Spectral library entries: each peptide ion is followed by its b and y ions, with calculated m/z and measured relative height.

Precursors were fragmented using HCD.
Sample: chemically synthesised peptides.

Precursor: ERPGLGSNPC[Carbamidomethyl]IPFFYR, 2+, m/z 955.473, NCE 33
175.1190 80 y1
286.1510 57 b2
338.1823 22 y2
591.2902 6 b11^2
697.3628 9 b7
713.3508 15 b13^2
729.3719 76 y5
811.4057 31 b8
812.9007 47 y14^2
842.4559 9 y6
868.4167 9 b15^2
890.9512 92 y15^2
1002.4866 9 y7
1068.4891 23 b10
1099.5393 93 y8
1181.5731 58 b11
1213.5823 21 y9
1300.6143 12 y10
1357.6357 37 y11
1425.6943 13 b13
1470.7198 11 y12
1527.7413 9 y13
1572.7628 16 b14
1624.7941 100 y14
1735.8260 13 b15

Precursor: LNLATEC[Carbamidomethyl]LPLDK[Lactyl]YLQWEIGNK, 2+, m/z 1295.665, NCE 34
147.1128 13 y1
228.1343 100 b2
261.1557 13 y2
318.1772 42 y3
341.2183 47 b3
412.2554 17 b4
431.2613 32 y4
560.3038 30 y5
642.3457 8 b6
746.3832 52 y6
874.4418 16 y7
987.5258 17 y8
1016.0164 17 b16^2
1675.8690 34 y13

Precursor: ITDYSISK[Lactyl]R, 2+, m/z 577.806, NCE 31
175.1190 83 y1
215.1390 33 b2
330.1660 32 b3
375.2350 6 y2
413.2269 12 y6^2
462.2671 52 y3
490.7504 4 b8^2
575.3511 21 y4
580.2613 1 b5
662.3832 68 y5
693.3454 11 b6
780.3774 2 b7
825.4465 52 y6
940.4734 100 y7
980.4935 4 b8
1041.5211 25 y8

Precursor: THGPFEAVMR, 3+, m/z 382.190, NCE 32
175.1190 77 y1
239.1139 25 b2
270.6319 3 b5^2
296.1353 39 b3
306.1594 58 y2
335.1532 4 b6^2
393.1881 4 b4
405.2278 63 y3
476.2650 100 y4
540.2565 32 b5
605.3076 27 y5
669.2991 24 b6
740.3362 17 b7

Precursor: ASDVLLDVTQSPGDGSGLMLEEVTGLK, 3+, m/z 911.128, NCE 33
147.1128 37 y1
159.0764 10 b2
260.1969 10 y2
274.1034 65 b3
317.2183 34 y3
373.1718 51 b4
418.2660 44 y4
486.2558 49 b5
517.3344 22 y5
599.3399 26 b6
646.3770 35 y6
714.3668 23 b7
775.4196 62 y7
801.9058 72 y16^2
813.4352 22 b8
845.4218 25 y17^2
888.5037 100 y8
914.4829 6 b9
1019.5442 94 y9
1042.5415 5 b10
1129.5735 20 b11
1132.6282 12 y10
1189.6497 45 y11
1276.6818 11 y12
1333.7031 30 y13
1448.7301 10 y14
1505.7516 13 y15
1602.8043 42 y16
1689.8364 17 y17